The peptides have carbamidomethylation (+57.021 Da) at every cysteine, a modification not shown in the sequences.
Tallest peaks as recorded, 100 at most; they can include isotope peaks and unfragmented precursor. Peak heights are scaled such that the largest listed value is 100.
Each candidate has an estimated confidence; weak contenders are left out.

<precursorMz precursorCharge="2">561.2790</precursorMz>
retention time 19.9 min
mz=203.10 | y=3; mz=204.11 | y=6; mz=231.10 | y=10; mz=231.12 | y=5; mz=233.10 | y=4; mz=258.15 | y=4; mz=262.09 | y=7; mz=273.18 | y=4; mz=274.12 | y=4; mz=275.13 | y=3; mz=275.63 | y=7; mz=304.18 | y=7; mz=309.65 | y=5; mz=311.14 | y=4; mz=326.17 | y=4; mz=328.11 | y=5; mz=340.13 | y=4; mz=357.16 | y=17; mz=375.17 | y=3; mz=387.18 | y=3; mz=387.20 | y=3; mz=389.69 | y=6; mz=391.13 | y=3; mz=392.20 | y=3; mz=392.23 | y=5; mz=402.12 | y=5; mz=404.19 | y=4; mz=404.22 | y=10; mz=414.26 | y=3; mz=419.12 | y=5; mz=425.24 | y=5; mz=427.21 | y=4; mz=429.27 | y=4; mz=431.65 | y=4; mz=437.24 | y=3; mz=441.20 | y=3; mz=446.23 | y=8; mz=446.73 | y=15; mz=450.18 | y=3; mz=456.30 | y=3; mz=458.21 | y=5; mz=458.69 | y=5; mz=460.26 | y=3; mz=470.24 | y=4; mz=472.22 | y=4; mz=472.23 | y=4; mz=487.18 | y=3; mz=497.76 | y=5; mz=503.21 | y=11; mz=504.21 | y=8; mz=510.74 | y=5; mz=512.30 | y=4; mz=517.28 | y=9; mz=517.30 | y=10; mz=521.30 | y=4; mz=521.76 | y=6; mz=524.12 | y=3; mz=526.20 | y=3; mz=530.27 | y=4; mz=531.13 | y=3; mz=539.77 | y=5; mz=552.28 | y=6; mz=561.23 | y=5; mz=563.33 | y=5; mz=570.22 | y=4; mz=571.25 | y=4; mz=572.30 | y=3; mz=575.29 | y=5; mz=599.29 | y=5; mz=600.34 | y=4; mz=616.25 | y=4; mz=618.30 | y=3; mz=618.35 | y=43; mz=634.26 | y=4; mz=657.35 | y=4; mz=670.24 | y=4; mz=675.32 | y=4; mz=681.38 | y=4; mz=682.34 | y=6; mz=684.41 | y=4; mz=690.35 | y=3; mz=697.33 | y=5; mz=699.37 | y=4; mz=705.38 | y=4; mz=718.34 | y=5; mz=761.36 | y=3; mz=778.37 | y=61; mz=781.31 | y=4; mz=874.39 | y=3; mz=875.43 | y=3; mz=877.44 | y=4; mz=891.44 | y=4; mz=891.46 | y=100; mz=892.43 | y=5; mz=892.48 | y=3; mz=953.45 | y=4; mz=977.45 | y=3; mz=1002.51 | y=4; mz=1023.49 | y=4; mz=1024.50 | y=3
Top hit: TELCTLQEK (confidence 99%)
Modified residues: only the fixed ones | Error: +0.0 ppm | Explained intensity: 49% | Cleavages seen: 5 of 8 | Protein's organism: Caulobacter vibrioides | Observed mass: 1120.543 Da
Ion assignments: 203.10 is a2; 231.10 is b2; 258.15 is y2-H2O; 262.09 is internal CT; 274.12 is internal LC; 326.17 is b3-H2O; 357.16 is internal LCT-H2O; 375.17 is internal LCT; 387.18 is y3-NH3; 389.69 is y6^2+; 404.22 is y3; 446.23 is y7^2+; 504.21 is internal ELCT; 517.30 is y4; 552.28 is p-H2O^2+; 600.34 is y5-H2O; 618.35 is y5; 690.35 is a6; 718.34 is b6; 761.36 is y6-NH3; 778.37 is y6; 891.46 is y7; 1002.51 is y8-H2O

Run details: The sample was prepared from Caulobacter vibrioides NA1000. Experimental condition: strain: NA1000; medium: PYE. The protease here was trypsin. Instrument: timsTOF Pro.